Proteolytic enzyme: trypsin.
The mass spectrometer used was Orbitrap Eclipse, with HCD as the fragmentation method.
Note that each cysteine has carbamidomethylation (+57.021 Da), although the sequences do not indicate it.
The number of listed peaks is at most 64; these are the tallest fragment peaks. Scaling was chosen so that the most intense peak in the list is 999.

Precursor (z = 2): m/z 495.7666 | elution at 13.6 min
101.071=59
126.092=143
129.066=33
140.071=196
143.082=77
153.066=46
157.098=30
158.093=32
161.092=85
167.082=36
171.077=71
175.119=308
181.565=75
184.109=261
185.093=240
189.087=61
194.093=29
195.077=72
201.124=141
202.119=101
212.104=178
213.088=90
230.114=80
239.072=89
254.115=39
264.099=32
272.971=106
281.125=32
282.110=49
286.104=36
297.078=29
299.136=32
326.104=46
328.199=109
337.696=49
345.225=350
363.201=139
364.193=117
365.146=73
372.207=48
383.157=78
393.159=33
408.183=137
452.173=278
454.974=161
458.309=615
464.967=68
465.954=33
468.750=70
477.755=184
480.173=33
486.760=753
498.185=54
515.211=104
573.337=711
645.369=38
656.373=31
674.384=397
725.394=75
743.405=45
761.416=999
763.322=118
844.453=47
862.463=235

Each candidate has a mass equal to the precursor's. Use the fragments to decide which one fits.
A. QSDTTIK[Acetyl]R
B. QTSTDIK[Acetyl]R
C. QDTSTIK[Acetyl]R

Which one? B, QTSTDIK[Acetyl]R. Totals of matched b and y ions: 4 for A, 9 for B and 4 for C.

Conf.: near certain
Interpreted peaks:
761.42	y6
486.76	precursor-H2O++
573.34	y4
458.31	y3
674.38	y5
345.23	y2
175.12	y1
862.46	y7
212.10	b2-H2O
126.09	imm. K(ac)-NH3
328.20	y2-NH3
515.21	b5-H2O
202.12	a2
213.09	b2-NH3
161.09	int(TS-CO)
230.11	b2
171.08	int(TS-H2O)
189.09	int(TS)
101.07	a1
337.70	y5++
372.21	y6-H2O++
844.45	y7-H2O
743.41	y6-H2O
158.09	y1-NH3
299.14	b3-H2O
656.37	y5-H2O